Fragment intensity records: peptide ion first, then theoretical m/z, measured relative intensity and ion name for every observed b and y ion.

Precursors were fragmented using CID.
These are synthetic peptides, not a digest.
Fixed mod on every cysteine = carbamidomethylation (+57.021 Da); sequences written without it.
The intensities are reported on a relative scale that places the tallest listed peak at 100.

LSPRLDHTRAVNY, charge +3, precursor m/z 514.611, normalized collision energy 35
680.876 (100) [b12(2+)]
671.355 (85) [y11(2+)]
430.722 (30) [y7(2+)]
623.854 (28) [b11(2+)]
182.081 (23) [y1]
714.871 (13) [y12(2+)]
682.388 (11) [b6]
410.227 (9) [b7(2+)]
723.378 (5) [y6]
201.123 (5) [b2]
622.331 (4) [y5]
296.124 (3) [y2]
574.320 (2) [b10(2+)]
860.437 (2) [y7]
538.802 (2) [b9(2+)]
488.236 (2) [y8(2+)]
466.230 (1) [y4]
567.361 (1) [b5]
395.193 (1) [y3]
298.176 (1) [b3]
362.193 (1) [y6(2+)]
819.447 (1) [b7]
284.184 (1) [b5(2+)]
920.495 (1) [b8]

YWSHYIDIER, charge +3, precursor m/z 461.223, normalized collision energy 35
516.759 (100) [y8(2+)]
609.799 (39) [y9(2+)]
532.273 (22) [y4]
350.150 (18) [b2]
417.246 (7) [y3]
645.357 (7) [y5]
425.698 (5) [b6(2+)]
473.243 (5) [y7(2+)]
808.420 (5) [y6]
574.241 (4) [b4]
483.211 (4) [b7(2+)]
404.714 (3) [y6(2+)]
369.156 (3) [b5(2+)]
304.162 (3) [y2]
737.304 (3) [b5]
323.182 (3) [y5(2+)]
175.119 (1) [y1]
437.182 (1) [b3]
604.275 (1) [b9(2+)]
850.388 (1) [b6]
266.640 (1) [y4(2+)]
209.126 (1) [y3(2+)]
539.753 (1) [b8(2+)]
965.415 (1) [b7]
1078.499 (1) [b8]
945.479 (1) [y7]

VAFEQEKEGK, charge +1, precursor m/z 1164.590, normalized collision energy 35
961.463 (100) [b8]
1018.484 (33) [b9]
704.325 (25) [b6]
994.484 (20) [y8]
832.420 (18) [b7]
461.272 (9) [y4]
718.373 (8) [y6]
590.314 (7) [y5]
575.282 (6) [b5]
847.416 (5) [y7]
1065.521 (3) [y9]
447.224 (3) [b4]
333.177 (1) [y3]

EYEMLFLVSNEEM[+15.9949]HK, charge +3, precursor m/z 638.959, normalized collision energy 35
625.298 (100) [y10(2+)]
681.840 (84) [y11(2+)]
747.360 (59) [y12(2+)]
811.881 (30) [y13(2+)]
551.763 (29) [y9(2+)]
495.221 (19) [y8(2+)]
445.687 (15) [y7(2+)]
803.335 (5) [y6]
402.171 (2) [y6(2+)]
560.250 (1) [y4]
890.367 (1) [y7]
689.292 (1) [y5]
293.113 (1) [b2]
345.150 (1) [y5(2+)]
422.156 (1) [b3]
1102.520 (1) [y9]
884.881 (1) [b14(2+)]
989.436 (1) [y8]
666.280 (1) [b5]
284.172 (1) [y2]
1112.533 (1) [b9]
926.433 (1) [b7]
431.207 (1) [y3]
216.107 (1) [y3(2+)]
1025.501 (1) [b8]

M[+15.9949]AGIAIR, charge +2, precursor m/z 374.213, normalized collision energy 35
529.346 (100) [y5]
359.240 (64) [y3]
219.080 (41) [b2]
472.324 (21) [y4]
389.185 (20) [b4]
288.203 (18) [y2]
600.383 (13) [y6]
276.101 (13) [b3]
175.119 (11) [y1]
573.307 (5) [b6]
460.222 (5) [b5]
265.176 (1) [y5(2+)]
236.666 (1) [y4(2+)]